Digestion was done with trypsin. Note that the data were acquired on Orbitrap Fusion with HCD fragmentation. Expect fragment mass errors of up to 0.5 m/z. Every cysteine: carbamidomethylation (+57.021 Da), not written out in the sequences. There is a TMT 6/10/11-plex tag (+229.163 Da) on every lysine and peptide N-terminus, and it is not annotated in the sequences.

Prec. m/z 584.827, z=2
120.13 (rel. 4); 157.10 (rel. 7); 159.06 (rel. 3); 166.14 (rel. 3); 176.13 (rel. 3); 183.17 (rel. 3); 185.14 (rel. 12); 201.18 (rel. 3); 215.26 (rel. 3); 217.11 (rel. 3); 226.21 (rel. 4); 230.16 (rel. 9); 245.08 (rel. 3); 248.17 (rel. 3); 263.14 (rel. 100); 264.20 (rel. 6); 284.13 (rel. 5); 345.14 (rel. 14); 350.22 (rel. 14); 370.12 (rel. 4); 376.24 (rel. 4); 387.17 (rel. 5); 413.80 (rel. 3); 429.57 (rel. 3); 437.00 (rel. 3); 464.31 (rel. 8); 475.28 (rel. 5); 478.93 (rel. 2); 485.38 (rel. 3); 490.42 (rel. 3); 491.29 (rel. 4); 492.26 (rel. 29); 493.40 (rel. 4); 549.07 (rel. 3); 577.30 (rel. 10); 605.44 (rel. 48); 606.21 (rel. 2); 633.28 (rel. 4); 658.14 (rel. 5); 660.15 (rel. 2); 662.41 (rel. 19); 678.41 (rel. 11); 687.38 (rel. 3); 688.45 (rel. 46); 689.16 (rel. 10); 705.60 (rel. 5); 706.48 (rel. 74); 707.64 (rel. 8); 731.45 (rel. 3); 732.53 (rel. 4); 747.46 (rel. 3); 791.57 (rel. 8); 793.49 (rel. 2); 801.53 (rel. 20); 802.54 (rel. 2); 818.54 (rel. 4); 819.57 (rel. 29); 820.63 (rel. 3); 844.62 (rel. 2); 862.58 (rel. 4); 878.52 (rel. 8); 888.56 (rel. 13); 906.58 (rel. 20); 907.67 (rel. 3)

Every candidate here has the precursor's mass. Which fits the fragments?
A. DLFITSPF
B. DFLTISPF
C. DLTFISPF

B
Per candidate, the matched b and y ions number 7 for A, 9 for B and 7 for C.

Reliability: almost certain
Matched peaks:
120.13: F immonium
166.14: y1
263.14: y2
345.14: b1
350.22: y3
464.31: a2
492.26: b2
493.40: b2 isotope
577.30: a3
605.44: b3
678.41: a4
688.45: b4-H2O
706.48: b4
707.64: b4 isotope
791.57: a5
801.53: b5-H2O
802.54: b5-H2O isotope
819.57: b5
820.63: b5 isotope
878.52: a6
888.56: b6-H2O
906.58: b6
907.67: b6 isotope